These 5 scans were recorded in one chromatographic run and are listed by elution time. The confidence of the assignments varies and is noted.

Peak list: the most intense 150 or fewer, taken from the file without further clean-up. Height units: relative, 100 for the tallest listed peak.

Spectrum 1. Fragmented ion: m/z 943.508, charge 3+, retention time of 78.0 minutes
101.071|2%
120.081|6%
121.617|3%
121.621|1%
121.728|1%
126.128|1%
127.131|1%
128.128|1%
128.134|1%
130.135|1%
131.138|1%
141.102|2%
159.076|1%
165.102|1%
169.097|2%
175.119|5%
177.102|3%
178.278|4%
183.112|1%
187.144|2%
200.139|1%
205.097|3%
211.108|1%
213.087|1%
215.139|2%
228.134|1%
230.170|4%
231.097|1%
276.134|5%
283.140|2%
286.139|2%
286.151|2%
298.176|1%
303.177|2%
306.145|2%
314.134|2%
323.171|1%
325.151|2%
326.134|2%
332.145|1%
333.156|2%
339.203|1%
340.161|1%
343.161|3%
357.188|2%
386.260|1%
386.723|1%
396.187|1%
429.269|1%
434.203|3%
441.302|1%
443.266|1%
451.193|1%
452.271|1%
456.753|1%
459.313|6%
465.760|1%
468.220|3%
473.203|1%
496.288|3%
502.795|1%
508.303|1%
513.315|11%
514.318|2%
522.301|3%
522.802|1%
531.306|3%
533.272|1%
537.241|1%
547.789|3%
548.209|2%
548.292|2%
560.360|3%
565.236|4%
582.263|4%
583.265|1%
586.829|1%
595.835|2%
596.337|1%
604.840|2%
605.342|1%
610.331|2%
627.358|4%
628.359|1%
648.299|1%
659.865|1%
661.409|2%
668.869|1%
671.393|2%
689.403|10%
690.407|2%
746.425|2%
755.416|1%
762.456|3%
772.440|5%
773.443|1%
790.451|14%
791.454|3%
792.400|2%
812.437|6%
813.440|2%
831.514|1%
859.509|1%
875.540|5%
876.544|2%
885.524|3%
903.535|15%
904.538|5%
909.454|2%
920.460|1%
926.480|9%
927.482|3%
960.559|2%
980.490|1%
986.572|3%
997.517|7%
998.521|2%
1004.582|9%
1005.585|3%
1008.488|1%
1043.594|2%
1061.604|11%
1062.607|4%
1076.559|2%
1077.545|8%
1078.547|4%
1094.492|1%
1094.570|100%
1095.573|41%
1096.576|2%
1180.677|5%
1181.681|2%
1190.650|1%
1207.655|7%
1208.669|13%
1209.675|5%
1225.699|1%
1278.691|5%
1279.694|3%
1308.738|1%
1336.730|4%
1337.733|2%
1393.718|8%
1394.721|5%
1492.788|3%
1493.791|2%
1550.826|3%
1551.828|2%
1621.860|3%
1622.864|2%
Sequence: TK(tmt)TETITGFQVDAIPANGQNPIQR [98%]
Theoretical neutral mass: 2827.5031 Da
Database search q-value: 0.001
Annotated peaks: immonium Q = 101.071, immonium F = 120.081, tag reporter = 126.128, tag reporter = 127.131, tag reporter = 128.128, tag reporter = 128.134, tag reporter = 130.135, tag reporter = 131.138, internal PA-CO = 141.102, internal TG = 159.076, internal PA = 169.097, y(1) = 175.119, internal GF-CO = 177.102, internal TI-CO = 187.144, internal QV-CO = 200.139, internal GF = 205.097, internal TE-H2O = 213.087, internal TI = 215.139, internal QV = 228.134, cleaved tag = 230.170, internal TE = 231.097, internal FQ = 276.134, internal PAN = 283.140, internal VDA = 286.139, y(2)-NH3 = 286.151, y(2) = 303.177, internal TGF = 306.145, internal TET-H2O = 314.134, internal TET = 332.145, internal GFQ = 333.156, internal PIQ = 339.203, internal QNP = 340.161, internal QVD = 343.161, b(5)-H2O 2+ = 386.723, internal TGFQ = 434.203, b(2)-H2O = 441.302, b(6)-H2O 2+ = 443.266, b(6) 2+ = 452.271, b(2) = 459.313, internal PANGQ = 468.220, y(4)-NH3 = 496.288, b(7) 2+ = 502.795, y(4) = 513.315, y(4) isotope = 514.318, b(8)-H2O 2+ = 522.301, b(8)-H2O 2+ isotope = 522.802, b(8) 2+ = 531.306, y(10) 2+ = 547.789, y(10) 2+ isotope = 548.292, b(3) = 560.360, internal PANGQN = 582.263, internal PANGQN isotope = 583.265, b(9)-H2O 2+ = 595.835, b(9)-H2O 2+ isotope = 596.337, b(9) 2+ = 604.840, b(9) 2+ isotope = 605.342, y(5)-NH3 = 610.331, y(5) = 627.358, y(5) isotope = 628.359, b(10)-H2O 2+ = 659.865, a(4) = 661.409, b(10) 2+ = 668.869, b(4)-H2O = 671.393, b(4) = 689.403, b(4) isotope = 690.407, y(6) = 755.416, a(5) = 762.456, b(5)-H2O = 772.440, b(5)-H2O isotope = 773.443, b(5) = 790.451, b(5) isotope = 791.454, y(7) = 812.437, y(7) isotope = 813.440, a(6) = 875.540, a(6) isotope = 876.544, b(6)-H2O = 885.524, b(6) = 903.535, b(6) isotope = 904.538, y(8)-NH3 = 909.454, y(8) = 926.480, y(8) isotope = 927.482, y(9)-NH3 = 980.490, b(7)-H2O = 986.572, y(9) = 997.517, y(9) isotope = 998.521, b(7) = 1004.582, b(7) isotope = 1005.585, b(8)-H2O = 1043.594, b(8) = 1061.604, b(8) isotope = 1062.607, y(10)-NH3 = 1077.545, y(10)-NH3 isotope = 1078.547, y(10) = 1094.570, y(10) isotope = 1095.573, y(10) 2nd isotope = 1096.576, a(9) = 1180.677, a(9) isotope = 1181.681, y(11) = 1207.655, b(9) = 1208.669, b(9) isotope = 1209.675, y(12) = 1278.691, y(12) isotope = 1279.694, a(10) = 1308.738, b(10) = 1336.730, b(10) isotope = 1337.733, y(13) = 1393.718, y(13) isotope = 1394.721, y(14) = 1492.788, y(14) isotope = 1493.791, b(12) = 1550.826, b(12) isotope = 1551.828, b(13) = 1621.860, b(13) isotope = 1622.864

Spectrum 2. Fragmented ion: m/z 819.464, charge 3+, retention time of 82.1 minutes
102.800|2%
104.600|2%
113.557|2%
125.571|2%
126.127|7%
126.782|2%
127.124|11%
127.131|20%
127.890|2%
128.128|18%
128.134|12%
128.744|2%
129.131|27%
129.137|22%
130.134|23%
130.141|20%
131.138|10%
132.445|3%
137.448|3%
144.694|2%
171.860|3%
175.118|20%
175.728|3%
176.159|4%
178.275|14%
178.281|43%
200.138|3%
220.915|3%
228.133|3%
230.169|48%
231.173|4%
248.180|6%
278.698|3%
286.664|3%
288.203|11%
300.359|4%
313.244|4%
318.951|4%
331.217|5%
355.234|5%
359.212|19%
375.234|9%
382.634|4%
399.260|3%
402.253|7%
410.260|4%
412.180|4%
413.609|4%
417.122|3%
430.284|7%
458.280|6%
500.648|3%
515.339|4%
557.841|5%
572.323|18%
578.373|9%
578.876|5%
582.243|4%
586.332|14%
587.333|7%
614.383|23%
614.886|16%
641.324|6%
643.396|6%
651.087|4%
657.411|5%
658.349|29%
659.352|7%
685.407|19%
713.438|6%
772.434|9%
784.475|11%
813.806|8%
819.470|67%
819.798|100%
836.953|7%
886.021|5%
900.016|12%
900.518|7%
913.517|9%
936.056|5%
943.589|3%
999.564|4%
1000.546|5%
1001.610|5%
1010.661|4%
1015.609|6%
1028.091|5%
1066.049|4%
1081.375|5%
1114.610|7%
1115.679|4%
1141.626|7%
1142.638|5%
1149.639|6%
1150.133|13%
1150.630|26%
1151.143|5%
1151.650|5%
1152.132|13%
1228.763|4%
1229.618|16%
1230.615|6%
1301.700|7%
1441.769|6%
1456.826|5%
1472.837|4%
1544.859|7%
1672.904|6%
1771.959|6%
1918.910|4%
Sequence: (tmt)-EVQVVESGEDLVK(tmt)PGGSLR [75%]
Annotated peaks: tag reporter = 126.127, tag reporter = 127.124, tag reporter = 127.131, tag reporter = 128.128, tag reporter = 128.134, tag reporter = 129.131, tag reporter = 129.137, tag reporter = 130.134, tag reporter = 130.141, tag reporter = 131.138, y(1) = 175.118, cleaved tag = 230.169, cleaved tag isotope = 231.173, y(2) = 288.203, a(1) = 331.217, b(1) = 359.212, y(3) = 375.234, a(2) = 430.284, b(2) = 458.280, y(9) 2+ = 578.373, y(9) 2+ isotope = 578.876, a(4) = 657.411, b(4) = 685.407, y(13) 2+ = 772.434, b(5) = 784.475, y(14) 2+ = 836.953, b(6) = 913.517, y(7) = 943.589, b(7) = 1000.546, b(18) 2+ = 1141.626, y(12) = 1456.826, y(14) = 1672.904, y(15) = 1771.959

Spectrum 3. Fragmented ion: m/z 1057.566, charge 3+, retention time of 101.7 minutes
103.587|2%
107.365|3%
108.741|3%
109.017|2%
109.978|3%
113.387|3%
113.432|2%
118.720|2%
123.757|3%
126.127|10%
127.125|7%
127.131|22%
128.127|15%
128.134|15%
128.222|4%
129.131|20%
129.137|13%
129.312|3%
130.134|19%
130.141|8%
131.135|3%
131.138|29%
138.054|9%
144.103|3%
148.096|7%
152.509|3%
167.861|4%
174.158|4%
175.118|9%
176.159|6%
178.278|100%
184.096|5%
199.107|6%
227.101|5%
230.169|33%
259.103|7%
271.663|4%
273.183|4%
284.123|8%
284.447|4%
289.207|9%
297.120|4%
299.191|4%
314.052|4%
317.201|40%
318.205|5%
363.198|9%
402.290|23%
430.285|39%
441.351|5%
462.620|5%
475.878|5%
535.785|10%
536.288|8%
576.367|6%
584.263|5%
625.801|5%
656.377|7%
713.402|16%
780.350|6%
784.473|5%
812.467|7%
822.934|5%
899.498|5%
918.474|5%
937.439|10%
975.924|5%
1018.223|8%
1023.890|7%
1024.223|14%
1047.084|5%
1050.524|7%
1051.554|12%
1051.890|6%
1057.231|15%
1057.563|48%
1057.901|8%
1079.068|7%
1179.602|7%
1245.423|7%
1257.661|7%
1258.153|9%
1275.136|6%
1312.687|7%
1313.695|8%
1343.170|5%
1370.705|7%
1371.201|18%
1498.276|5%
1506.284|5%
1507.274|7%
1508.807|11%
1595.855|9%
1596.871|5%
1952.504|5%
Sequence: (tmt)-SLPEGVSNGIEVYSTK(tmt)ISC(cam)K(succ)VTSR with an M+1 precursor [90%]
Theoretical neutral mass: 3168.6742 Da
Protein match: Inter-alpha-trypsin inhibitor heavy chain H3 (ITIH3, A0A8P0SJ97)
Annotated peaks: tag reporter = 126.127, tag reporter = 127.125, tag reporter = 127.131, tag reporter = 128.127, tag reporter = 128.134, tag reporter = 129.131, tag reporter = 129.137, tag reporter = 130.134, tag reporter = 130.141, tag reporter = 131.135, tag reporter = 131.138, y(1) = 175.118, cleaved tag = 230.169, internal SNG = 259.103, internal PEG = 284.123, a(1) = 289.207, b(1) = 317.201, b(1) isotope = 318.205, y(3) = 363.198, a(2) = 402.290, b(2) = 430.285, internal PEGVSN = 584.263, b(4) = 656.377, b(5) = 713.402, a(6) = 784.473, b(6) = 812.467, b(7) = 899.498, y(7) = 937.439, y(8) = 1050.524, prec-NH3 3+ = 1051.554, prec-NH3 3+ isotope = 1051.890, prec 3+ = 1057.231, prec 3+ isotope = 1057.563, prec 3+ 2nd isotope = 1057.901, y(16) 2+ = 1079.068, y(18) 2+ = 1179.602, y(20) 2+ = 1257.661, y(20) 2+ isotope = 1258.153, b(11) = 1312.687, b(11) isotope = 1313.695, y(22) 2+ = 1370.705, y(22) 2+ isotope = 1371.201, b(23) 2+ = 1498.276, y(10) = 1508.807, y(11) = 1595.855, y(11) isotope = 1596.871

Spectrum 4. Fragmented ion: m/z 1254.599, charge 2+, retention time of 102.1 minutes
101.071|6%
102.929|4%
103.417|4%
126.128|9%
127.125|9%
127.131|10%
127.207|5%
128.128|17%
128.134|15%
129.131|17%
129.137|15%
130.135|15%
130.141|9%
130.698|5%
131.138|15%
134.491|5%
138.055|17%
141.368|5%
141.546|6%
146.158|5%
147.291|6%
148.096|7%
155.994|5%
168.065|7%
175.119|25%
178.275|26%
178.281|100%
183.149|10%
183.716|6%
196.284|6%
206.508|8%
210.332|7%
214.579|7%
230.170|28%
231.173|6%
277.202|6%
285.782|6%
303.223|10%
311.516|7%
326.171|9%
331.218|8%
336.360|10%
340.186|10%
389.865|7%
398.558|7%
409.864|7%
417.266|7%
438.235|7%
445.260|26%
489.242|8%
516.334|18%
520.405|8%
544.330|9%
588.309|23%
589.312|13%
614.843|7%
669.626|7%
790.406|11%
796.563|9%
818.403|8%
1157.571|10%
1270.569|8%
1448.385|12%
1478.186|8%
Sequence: (tmt)-TNVNC(cam)PIEC(cam)FMPLDVQADR [90%]
Theoretical neutral mass: 2507.1810 Da
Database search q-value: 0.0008
Annotated peaks: immonium Q = 101.071, tag reporter = 126.128, tag reporter = 127.125, tag reporter = 127.131, tag reporter = 128.128, tag reporter = 128.134, tag reporter = 129.131, tag reporter = 129.137, tag reporter = 130.135, tag reporter = 130.141, tag reporter = 131.138, y(1) = 175.119, cleaved tag = 230.170, cleaved tag isotope = 231.173, a(1) = 303.223, internal PLD = 326.171, b(1) = 331.218, internal PIE = 340.186, a(2) = 417.266, b(2) = 445.260, y(4) = 489.242, a(3) = 516.334, b(3) = 544.330, y(5) = 588.309, y(5) isotope = 589.312, a(5) = 790.406, b(5) = 818.403, b(8) = 1157.571

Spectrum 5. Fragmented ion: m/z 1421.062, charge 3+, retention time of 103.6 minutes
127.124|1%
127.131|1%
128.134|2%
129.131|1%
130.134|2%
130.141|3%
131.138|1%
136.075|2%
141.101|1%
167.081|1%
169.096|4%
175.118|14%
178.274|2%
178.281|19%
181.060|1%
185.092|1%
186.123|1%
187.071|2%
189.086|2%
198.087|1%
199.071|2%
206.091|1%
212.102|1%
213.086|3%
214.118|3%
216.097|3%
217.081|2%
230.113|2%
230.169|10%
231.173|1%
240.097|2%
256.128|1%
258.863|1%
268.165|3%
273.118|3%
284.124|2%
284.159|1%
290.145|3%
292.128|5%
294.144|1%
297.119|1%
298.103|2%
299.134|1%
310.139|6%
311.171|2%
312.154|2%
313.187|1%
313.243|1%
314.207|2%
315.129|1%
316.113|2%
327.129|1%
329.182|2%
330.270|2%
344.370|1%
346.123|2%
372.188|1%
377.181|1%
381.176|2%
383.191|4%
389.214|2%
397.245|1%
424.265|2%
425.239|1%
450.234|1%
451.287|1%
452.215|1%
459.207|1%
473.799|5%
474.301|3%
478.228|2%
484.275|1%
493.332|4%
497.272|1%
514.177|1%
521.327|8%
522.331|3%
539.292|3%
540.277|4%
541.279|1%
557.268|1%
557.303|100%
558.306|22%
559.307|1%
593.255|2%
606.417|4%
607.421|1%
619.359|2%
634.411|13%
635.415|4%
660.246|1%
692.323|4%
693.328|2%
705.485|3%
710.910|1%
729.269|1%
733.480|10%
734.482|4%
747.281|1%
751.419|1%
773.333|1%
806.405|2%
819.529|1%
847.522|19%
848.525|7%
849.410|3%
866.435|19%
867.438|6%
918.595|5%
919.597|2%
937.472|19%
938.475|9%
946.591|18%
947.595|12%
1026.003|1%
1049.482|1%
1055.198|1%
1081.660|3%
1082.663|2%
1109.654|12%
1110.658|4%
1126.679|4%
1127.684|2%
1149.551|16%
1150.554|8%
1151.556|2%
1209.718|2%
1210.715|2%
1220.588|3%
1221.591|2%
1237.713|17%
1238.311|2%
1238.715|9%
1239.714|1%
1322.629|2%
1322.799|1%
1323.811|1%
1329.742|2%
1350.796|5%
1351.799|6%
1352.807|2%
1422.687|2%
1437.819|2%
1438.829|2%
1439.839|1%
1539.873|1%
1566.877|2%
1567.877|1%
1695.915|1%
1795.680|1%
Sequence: K(tmt)YIVNVYQISEEGEQSLILSTSQTTAPDAPPDPAVDR [85%]; or (tmt)-KYIVNVYQISEEGEQSLILSTSQTTAPDAPPDPAVDR [15%]
The peaks do not settle the modification site.
Theoretical neutral mass: 4260.1641 Da
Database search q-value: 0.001
Protein match: Fibronectin (FN1, Q28275)
Annotated peaks for the first candidate: tag reporter = 127.124, tag reporter = 127.131, tag reporter = 128.134, tag reporter = 129.131, tag reporter = 130.134, tag reporter = 130.141, tag reporter = 131.138, immonium Y = 136.075, internal AP-CO = 141.101, internal AP = 169.096, y(1) = 175.118, internal PD-CO = 185.092, internal VN-CO = 186.123, internal EG = 187.071, internal ST = 189.086, internal QS-H2O = 198.087, internal SE-H2O = 199.071, internal QT-H2O = 212.102, internal PD = 213.086, internal VN = 214.118, internal QS = 216.097, internal SE = 217.081, internal QT = 230.113, cleaved tag = 230.169, cleaved tag isotope = 231.173, internal PAV = 268.165, y(2)-NH3 = 273.118, internal APD = 284.124, y(2) = 290.145, internal YQ = 292.128, internal GEQ-H2O = 297.119, internal EEG-H2O = 298.103, internal PPD = 310.139, internal QIS-H2O = 311.171, internal VNV = 313.187, internal SLI = 314.207, internal GEQ = 315.129, internal EEG = 316.113, internal QIS = 329.182, a(1) = 330.270, internal SEE = 346.123, y(3)-NH3 = 372.188, internal NVY = 377.181, internal PDAP = 381.176, internal DPAV = 383.191, y(3) = 389.214, b(5) 2+ = 424.265, internal ISEE = 459.207, b(6) 2+ = 473.799, b(6) 2+ isotope = 474.301, internal PDAPP = 478.228, a(2) = 493.332, b(2) = 521.327, b(2) isotope = 522.331, y(5)-H2O = 539.292, y(5)-NH3 = 540.277, y(5)-NH3 isotope = 541.279, y(5) = 557.303, y(5) isotope = 558.306, y(5) 2nd isotope = 559.307, internal PDAPPD = 593.255, a(3) = 606.417, a(3) isotope = 607.421, b(8) 2+ = 619.359, b(3) = 634.411, b(3) isotope = 635.415, a(4) = 705.485, b(10)-NH3 2+ = 710.910, b(4) = 733.480, b(4) isotope = 734.482, a(5) = 819.529, b(5) = 847.522, b(5) isotope = 848.525, y(8)-NH3 = 849.410, y(8) = 866.435, y(8) isotope = 867.438, a(6) = 918.595, a(6) isotope = 919.597, y(9) = 937.472, y(9) isotope = 938.475, b(6) = 946.591, b(6) isotope = 947.595, a(7) = 1081.660, a(7) isotope = 1082.663, b(7) = 1109.654, b(7) isotope = 1110.658, y(11) = 1149.551, y(11) isotope = 1150.554, y(11) 2nd isotope = 1151.556, a(8) = 1209.718, a(8) isotope = 1210.715, y(12) = 1220.588, y(12) isotope = 1221.591, b(8) = 1237.713, b(8) isotope = 1238.715, b(8) 2nd isotope = 1239.714, a(9) = 1322.799, a(9) isotope = 1323.811, b(9) = 1350.796, b(9) isotope = 1351.799, b(9) 2nd isotope = 1352.807, y(14) = 1422.687, b(10) = 1437.819, b(10) isotope = 1438.829, b(10) 2nd isotope = 1439.839, b(11) = 1566.877, b(11) isotope = 1567.877, b(12) = 1695.915

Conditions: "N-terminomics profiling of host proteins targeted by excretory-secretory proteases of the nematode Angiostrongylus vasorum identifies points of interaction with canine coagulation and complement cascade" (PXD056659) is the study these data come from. The study covers Canis lupus familiaris and Angiostrongylus vasorum. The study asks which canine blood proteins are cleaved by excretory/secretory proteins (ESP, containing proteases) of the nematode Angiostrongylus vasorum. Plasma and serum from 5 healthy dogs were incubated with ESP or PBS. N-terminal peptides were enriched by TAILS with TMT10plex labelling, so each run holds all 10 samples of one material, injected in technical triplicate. Sample details: material: serum; health: healthy; tmt channels: Angiostrongylus vasorum ESP-treated and PBS control, 5 dogs each; extract: post-polymer N-terminal peptides (TAILS). Protein cleavage by trypsin. Setup: Orbitrap Fusion Lumos, HCD.